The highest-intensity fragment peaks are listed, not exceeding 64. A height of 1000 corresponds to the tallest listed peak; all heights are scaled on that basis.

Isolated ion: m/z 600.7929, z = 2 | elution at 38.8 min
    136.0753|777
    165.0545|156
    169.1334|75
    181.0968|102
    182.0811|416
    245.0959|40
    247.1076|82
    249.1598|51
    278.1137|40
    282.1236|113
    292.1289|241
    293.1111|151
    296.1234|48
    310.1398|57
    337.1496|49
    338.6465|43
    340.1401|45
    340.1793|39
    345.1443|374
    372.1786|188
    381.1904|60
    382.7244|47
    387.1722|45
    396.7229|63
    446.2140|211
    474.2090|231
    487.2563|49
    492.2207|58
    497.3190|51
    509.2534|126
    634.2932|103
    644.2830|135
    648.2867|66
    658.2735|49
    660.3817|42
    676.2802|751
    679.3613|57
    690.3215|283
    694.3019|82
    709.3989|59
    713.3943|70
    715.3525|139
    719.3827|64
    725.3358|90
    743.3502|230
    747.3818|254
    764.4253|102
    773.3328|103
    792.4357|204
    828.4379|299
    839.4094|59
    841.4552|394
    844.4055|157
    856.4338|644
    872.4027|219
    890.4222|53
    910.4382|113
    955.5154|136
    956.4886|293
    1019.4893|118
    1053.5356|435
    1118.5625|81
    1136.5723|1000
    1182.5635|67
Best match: M[Oxidation]PDQRVIYY
Match probability: 99%
PTMs: oxidation on M1
Calculated monoisotopic mass: 1199.5645 Da
Error: +5.6 ppm
Bond coverage: 8 of 8
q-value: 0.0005
Taxon: Homo sapiens
Measured neutral mass: 1199.571 Da
Identified fragments:
182.0811: y1+
345.1443: y2+
713.3943: y5+
841.4552: y6+
956.4886: y7+
1053.5356: y8+
245.0959: b2+
644.2830: b5+
743.3502: b6+
372.1786: b6++
856.4338: b7+
1019.4893: b8+
181.0968: b2-CH4SO+
296.1234: b3-CH4SO+
725.3358: b6-H2O+
792.4357: b7-CH4SO+
839.4094: b7-NH3+
715.3525: a6+
828.4379: a7+
497.3190: internal QRVI
709.3989: internal PDQRVI
136.0753: imm(Y)

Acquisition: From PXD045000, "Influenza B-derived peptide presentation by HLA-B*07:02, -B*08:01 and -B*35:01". Sample organism: Homo sapiens. Sample conditions: strain: C1R.B*35:01; material: B-lymphoblastoid cells; genotype: transfected with HLA-B*35:01; treatment: uninfected; extract: HLA class I peptides immunopurified with W6/32 antibody; fraction: pool 7. The peptides were measured without protease digestion. Which instrument? Q Exactive.